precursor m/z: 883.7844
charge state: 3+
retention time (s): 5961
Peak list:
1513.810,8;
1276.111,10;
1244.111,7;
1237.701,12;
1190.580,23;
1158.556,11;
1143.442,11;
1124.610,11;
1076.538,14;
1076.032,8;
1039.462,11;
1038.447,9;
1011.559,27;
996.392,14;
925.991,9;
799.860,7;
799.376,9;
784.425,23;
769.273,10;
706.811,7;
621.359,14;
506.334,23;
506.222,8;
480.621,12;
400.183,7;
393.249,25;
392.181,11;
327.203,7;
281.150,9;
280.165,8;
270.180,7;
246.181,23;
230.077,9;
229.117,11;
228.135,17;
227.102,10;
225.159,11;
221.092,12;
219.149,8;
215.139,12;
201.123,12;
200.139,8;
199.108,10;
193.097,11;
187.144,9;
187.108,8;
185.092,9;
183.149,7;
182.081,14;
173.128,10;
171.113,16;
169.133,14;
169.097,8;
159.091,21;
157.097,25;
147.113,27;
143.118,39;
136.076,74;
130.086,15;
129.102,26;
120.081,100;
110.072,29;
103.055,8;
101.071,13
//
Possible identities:
1. VGLGGDGEDTHVQM[+15.9949]LLNLYDLFVK (probable)
Modified residues: oxidation on M14 | Elemental formula: C118H185N29O38S | Precursor mass error: +5.9 ppm | Intensity explained: 65% | Bonds covered: 13 of 23 | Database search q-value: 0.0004 | Residues the ladder does not order: V1-G2, G5-D6, G7-H11, V12-M14, N17-L18
Interpreted peaks: 101.071 [Q immonium], 110.072 [H immonium], 120.081 [F immonium], 129.102 [a2], 130.086 [y1-NH3], 136.076 [Y immonium], 143.118 [int(GL-CO)], 147.113 [y1], 157.097 [b2], 171.113 [int(GL)], 200.139 [int(VQ-CO)], 201.123 [int(DL-CO)], 228.135 [int(VQ)], 229.117 [int(DL)], 230.077 [int(GGD)], 246.181 [y2], 270.180 [b3], 327.203 [b4], 392.181 [int(LYD)], 393.249 [y3], 506.222 [int(NLYD)], 506.334 [y4], 621.359 [y5], 706.811 [b14++], 784.425 [y6], 1011.559 [y8], 1038.447 [b11], 1076.032 [y18++], 1076.538 [y18++ iso1], 1190.580 [y21++]

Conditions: Source species: Drosophila melanogaster. The proteins had been digested by trypsin. Acquisition details: instrument Q Exactive, fragmentation HCD.